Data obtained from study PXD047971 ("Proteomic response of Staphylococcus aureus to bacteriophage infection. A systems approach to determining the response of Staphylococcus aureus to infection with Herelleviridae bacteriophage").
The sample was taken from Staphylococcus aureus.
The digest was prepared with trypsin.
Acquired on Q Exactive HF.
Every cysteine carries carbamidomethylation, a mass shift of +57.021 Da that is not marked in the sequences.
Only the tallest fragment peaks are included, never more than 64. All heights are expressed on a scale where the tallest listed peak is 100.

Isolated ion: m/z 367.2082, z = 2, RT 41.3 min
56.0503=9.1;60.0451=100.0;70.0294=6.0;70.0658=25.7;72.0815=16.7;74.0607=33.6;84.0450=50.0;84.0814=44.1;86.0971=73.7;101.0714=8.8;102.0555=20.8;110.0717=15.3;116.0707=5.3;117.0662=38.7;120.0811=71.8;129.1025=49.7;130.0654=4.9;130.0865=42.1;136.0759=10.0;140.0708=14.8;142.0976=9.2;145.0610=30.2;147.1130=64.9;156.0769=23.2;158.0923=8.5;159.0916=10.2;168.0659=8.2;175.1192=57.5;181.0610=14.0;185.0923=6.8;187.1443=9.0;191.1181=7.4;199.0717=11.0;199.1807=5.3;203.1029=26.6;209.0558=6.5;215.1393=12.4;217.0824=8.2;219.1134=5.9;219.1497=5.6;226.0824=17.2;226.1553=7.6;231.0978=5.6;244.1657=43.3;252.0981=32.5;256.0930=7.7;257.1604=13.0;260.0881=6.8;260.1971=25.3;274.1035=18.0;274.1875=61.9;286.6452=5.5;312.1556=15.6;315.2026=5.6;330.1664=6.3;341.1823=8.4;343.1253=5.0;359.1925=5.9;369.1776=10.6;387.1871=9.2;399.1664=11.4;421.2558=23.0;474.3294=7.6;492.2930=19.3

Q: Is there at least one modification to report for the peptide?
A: Negative.

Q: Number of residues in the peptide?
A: A total of 7 residues.

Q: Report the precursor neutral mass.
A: 732.402 Da, where the mass equals 2 times (m/z − 1.00728).

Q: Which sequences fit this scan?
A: SGDTLIK
Match probability: 0.95
Could also be: n/a

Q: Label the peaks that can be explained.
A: y1 (147.1130); y2 (260.1971); y4 (474.3294); b2 (145.0610); b3 (260.0881); y1-H2O (129.1025); y1-NH3 (130.0865); b4-H2O (343.1253); a1 (60.0451); a2 (117.0662); internal GDT-H2O (256.0930); internal GDT (274.1035); internal DTL-H2O (312.1556); internal DTL (330.1664); internal GDTL (387.1871); imm(T) (74.0607); imm(K-NH3) (84.0814); imm(L/I) (86.0971)

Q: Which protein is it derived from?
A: Beta-lactamase (blaZ, P00807), residues 207 to 213 (shared; other genes: 10).

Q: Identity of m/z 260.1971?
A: m/z 260.1971 = y2; the last 2 residues (IK), charge 1+.